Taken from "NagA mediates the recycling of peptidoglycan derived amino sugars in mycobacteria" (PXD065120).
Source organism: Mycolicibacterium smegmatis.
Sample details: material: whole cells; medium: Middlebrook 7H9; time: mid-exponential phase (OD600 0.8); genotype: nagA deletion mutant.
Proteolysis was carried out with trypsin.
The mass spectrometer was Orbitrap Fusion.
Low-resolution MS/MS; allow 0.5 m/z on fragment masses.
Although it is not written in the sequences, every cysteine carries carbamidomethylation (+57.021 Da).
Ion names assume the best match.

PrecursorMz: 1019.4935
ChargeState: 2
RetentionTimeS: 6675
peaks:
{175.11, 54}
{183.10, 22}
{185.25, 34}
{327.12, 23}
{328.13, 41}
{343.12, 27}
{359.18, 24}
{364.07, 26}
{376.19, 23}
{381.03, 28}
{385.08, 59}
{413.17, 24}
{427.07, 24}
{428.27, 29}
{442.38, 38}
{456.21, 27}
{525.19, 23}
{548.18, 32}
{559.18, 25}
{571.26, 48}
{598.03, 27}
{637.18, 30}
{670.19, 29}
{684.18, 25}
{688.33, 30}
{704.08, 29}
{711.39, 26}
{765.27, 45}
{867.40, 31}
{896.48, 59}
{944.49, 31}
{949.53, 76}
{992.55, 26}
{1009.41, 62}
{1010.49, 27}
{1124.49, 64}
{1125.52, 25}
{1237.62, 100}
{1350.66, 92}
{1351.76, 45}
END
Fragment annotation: y1 175.11 | b3-H2O 328.13 | b4-H2O 385.08 | b5-H2O 456.21 | b6-H2O 571.26 | y5 637.18 | b7-H2O 670.19 | b7 688.33 | y7 765.27 | y8 896.48 | y9-NH3 992.55 | y9 1009.41 | y10 1124.49 | y10 13C 1125.52 | y11 1237.62 | y12 1350.66 | y12 13C 1351.76
Rank 1: ETDGADVILDIMGAAYLDR
How sure: probable, 90%
Other contenders: n/a
PTMs: none | Precursor error: -0.0 ppm | Bond coverage: 8 of 18 | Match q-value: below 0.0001 | Source protein: Quinone oxidoreductase (MSMEG_6362, A0R5Y8) | Protein's organism: Mycolicibacterium smegmatis | Order not fixed by the main ion series: E1-V7, G13-A14, A15-D18